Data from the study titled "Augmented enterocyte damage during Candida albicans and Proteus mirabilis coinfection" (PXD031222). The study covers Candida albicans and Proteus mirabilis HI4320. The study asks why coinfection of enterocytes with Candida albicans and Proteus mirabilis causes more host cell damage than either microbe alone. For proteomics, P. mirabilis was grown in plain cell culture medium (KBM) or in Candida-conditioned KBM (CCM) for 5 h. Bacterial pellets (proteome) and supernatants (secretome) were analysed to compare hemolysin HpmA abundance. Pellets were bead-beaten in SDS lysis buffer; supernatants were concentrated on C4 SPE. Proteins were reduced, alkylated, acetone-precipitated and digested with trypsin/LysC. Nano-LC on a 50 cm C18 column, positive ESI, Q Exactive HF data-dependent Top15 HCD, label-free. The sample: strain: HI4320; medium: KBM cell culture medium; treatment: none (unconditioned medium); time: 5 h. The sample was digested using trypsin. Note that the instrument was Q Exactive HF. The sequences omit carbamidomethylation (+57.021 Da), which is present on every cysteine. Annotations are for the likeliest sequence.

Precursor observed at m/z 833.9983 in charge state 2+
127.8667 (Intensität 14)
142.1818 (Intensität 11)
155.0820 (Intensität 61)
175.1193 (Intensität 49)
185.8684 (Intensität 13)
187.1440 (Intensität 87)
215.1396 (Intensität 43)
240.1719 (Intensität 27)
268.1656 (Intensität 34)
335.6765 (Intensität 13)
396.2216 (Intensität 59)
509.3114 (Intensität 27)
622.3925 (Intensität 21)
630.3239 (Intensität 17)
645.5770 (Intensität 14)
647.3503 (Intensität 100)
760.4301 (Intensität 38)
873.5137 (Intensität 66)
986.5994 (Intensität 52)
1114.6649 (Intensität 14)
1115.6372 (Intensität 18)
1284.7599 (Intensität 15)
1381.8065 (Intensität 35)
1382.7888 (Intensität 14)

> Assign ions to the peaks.
175.1193 (y1); 647.3503 (y5); 760.4301 (y6); 873.5137 (y7); 986.5994 (y8); 1114.6649 (y9); 1284.7599 (y11); 1381.8065 (y12); 215.1396 (b2); 630.3239 (y5-NH3); 268.1656 (b3-H2O); 187.1440 (a2); 155.0820 (internal PG); 396.2216 (internal PGLQ); 622.3925 (internal PGLQLL)

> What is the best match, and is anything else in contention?
TLAPGLQLLIPFIDR - confident, 99%

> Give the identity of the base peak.
The peak at m/z 647.3503 is the ion y5, which here means the last 5 residues (PFIDR), charge 1+.

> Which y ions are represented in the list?
y1, y5, y6, y7, y8, y9, y11 and y12.